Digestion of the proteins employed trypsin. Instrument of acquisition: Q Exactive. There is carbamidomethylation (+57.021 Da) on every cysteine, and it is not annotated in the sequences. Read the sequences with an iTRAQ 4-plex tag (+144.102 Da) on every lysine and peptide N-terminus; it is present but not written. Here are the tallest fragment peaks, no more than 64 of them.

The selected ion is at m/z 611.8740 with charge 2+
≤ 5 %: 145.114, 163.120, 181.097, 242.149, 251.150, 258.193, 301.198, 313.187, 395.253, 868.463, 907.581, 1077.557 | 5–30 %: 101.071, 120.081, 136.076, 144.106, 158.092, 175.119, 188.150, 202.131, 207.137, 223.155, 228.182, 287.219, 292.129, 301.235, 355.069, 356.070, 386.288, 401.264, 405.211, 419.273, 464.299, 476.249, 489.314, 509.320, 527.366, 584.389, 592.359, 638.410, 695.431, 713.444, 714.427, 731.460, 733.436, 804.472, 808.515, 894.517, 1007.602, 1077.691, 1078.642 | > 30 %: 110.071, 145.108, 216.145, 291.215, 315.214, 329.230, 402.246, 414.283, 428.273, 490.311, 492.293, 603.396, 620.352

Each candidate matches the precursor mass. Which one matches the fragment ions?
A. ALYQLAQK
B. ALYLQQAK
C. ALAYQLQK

Option A. Match counts for b and y ions: 13 for A, 9 for B and 7 for C.

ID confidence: 99%
Explained peaks:
101.071	Q immonium
136.076	Y immonium
145.108	tag ion
188.150	a1+
216.145	b1+
242.149	internal QL
291.215	y1+
292.129	internal YQ
301.235	a2+
313.187	internal QLA
329.230	b2+
401.264	y2-H2O+
402.246	y2-NH3+
405.211	internal LYQ
419.273	y2+
464.299	a3+
476.249	internal YQLA
490.311	y3+
492.293	b3+
592.359	a4+
603.396	y4+
620.352	b4+
714.427	y5-NH3+
731.460	y5+
733.436	b5+
804.472	b6+
894.517	y6+
1007.602	y7+